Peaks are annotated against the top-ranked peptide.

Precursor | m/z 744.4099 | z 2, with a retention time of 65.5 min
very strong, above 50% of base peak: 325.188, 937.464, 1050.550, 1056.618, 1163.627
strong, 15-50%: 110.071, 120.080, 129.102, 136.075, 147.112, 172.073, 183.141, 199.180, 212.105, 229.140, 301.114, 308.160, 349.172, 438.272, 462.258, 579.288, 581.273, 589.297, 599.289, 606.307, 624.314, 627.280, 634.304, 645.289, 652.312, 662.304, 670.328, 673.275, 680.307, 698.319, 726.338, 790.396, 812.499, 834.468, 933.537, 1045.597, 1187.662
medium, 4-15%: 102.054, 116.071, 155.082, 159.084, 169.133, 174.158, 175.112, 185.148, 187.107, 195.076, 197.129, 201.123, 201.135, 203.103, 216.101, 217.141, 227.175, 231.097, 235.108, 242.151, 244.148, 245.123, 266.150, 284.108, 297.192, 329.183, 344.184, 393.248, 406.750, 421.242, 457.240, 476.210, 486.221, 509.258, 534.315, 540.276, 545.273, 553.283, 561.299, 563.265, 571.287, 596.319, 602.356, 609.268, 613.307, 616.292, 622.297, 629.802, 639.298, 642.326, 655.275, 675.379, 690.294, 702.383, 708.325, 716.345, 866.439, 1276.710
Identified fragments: 147.112 [y(1)]; 349.172 [y(3)]; 462.258 [y(4)]; 790.396 [y(7)]; 937.464 [y(8)]; 1050.550 [y(9)]; 1163.627 [y(10)]; 1276.710 [y(11)]; 212.105 [b(2)]; 325.188 [b(3)]; 438.272 [b(4)]; 129.102 [y(1)-H2O]; 329.183 [y(6)-H2O++]; 195.076 [b(2)-NH3]; 308.160 [b(3)-NH3]; 421.242 [b(4)-NH3]; 297.192 [a(3)]; 120.080 [F immonium]
Candidate: NPLILFDNVISDK (almost certain)
Calculated monoisotopic mass: 1486.8031 Da
Mass error: +1.4 ppm
Share of listed intensity explained: 30%
Bonds covered: 8 of 12
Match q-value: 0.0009
Specificity: one end was not made by the enzyme

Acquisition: Proteins were proteolysed with trypsin.